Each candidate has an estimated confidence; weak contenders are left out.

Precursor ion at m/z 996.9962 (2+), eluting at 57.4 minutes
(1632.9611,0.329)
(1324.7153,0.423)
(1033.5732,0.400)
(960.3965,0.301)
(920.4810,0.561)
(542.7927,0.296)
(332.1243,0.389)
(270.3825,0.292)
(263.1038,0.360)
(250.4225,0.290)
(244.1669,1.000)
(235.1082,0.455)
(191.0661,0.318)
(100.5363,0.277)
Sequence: DFSTAFQYIFTEWLPK, probability 90%
PTMs: none
Theoretical neutral mass: 1991.9669 Da
Precursor mass error: +5.5 ppm
Explained intensity: 68%
Bonds covered: 5 of 15
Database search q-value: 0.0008
Organism: Cellulophaga lytica
Measured neutral mass: 1991.978 Da
Order not fixed by the main ion series: D1-F2, S3-F6, Q7-Y8, F10-L14, P15-K16
Peak identities:
ion	m/z
a2	235.1082
y2	244.1669
b2	263.1038
b3-18	332.1243
y7	920.4810
b8	960.3965
y8	1033.5732
y10	1324.7153

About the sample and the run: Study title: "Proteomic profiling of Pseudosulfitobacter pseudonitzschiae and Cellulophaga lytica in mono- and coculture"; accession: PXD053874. Species in the dataset: Cellulophaga lytica and Pseudosulfitobacter pseudonitzschiae. Conditions of this sample: material: cells from agar colonies; medium: RMAR agar (1.2% agar). The proteins underwent trypsin digestion. Tandem mass spectra were obtained on Orbitrap Exploris 480 by means of HCD fragmentation.